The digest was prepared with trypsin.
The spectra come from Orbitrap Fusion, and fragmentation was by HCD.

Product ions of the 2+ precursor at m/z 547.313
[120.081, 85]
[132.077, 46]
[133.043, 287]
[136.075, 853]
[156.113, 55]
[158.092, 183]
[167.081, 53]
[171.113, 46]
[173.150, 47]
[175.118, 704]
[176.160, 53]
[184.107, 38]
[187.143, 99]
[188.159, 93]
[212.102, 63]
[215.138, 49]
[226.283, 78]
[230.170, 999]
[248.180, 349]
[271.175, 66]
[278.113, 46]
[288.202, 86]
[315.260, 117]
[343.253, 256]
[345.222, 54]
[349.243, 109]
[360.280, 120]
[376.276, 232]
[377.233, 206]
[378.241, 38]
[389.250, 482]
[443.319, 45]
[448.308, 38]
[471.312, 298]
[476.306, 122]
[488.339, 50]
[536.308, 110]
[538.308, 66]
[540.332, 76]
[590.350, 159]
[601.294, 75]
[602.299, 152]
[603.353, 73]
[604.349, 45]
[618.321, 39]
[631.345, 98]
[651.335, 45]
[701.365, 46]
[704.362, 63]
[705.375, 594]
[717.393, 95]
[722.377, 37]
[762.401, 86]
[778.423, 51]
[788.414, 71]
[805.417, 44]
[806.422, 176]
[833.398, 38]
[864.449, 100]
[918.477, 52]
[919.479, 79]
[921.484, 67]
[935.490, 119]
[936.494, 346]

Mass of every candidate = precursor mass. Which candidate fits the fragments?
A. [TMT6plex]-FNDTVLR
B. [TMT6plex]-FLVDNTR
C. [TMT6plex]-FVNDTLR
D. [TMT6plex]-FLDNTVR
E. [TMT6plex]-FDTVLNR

Option C: [TMT6plex]-FVNDTLR. b and y ion matches: 6 for A, 3 for B, 9 for C, 3 for D and 3 for E.

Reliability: high, 99%
Fragment assignments:
175.118: y1+
288.202: y2+
389.250: y3+
618.321: y5+
717.393: y6+
476.306: b2+
590.350: b3+
705.375: b4+
806.422: b5+
158.092: y1-NH3+
271.175: y2-NH3+
601.294: y5-NH3+
788.414: b5-H2O+
349.243: a1+
448.308: a2+
778.423: a5+
538.308: precursor-H2O++
120.081: imm. F
230.170: tag ion